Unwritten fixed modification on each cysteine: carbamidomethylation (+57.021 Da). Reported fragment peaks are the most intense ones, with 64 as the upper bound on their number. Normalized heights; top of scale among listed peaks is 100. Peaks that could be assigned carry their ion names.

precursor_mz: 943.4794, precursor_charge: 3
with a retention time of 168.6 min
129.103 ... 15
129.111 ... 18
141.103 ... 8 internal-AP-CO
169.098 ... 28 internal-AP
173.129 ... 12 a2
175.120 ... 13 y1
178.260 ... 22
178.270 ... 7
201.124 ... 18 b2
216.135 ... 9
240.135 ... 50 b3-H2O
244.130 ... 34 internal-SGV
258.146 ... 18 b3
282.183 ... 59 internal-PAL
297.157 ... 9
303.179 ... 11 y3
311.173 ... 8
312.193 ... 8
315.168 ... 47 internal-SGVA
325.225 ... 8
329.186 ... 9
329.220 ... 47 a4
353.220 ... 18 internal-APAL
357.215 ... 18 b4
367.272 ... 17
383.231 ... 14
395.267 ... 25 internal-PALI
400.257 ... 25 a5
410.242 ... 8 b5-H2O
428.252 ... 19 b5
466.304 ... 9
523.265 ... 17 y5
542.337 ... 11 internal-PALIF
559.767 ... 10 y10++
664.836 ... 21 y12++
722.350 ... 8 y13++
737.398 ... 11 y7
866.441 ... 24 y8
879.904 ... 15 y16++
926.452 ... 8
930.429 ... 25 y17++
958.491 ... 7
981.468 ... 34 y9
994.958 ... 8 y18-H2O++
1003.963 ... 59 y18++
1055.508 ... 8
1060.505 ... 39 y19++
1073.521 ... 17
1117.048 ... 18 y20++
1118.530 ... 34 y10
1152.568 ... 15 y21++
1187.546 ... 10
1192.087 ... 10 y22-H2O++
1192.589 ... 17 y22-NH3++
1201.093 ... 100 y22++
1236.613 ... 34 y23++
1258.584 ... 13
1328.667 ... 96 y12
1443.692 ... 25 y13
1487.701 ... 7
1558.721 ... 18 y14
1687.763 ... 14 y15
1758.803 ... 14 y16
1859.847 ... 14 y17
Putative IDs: {"LSGVAPALIFTAEDDPLHDETLGYGAR": 0.50, "LSGVAPALIFTAEDDPLHDETIGYGAR": 0.50}
Mass alone cannot separate the I and L versions.
Neutral mass: 2827.416 Da

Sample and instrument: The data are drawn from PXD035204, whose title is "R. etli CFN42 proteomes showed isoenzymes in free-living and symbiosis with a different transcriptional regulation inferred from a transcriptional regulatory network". Sample: Rhizobium etli CFN 42. Sample details: strain: CFN42; material: bacteroids from root nodules; setting: symbiosis with Phaseolus vulgaris; time: 18 days post-inoculation. The protease here was trypsin. Spectra were recorded on LTQ using HCD fragmentation.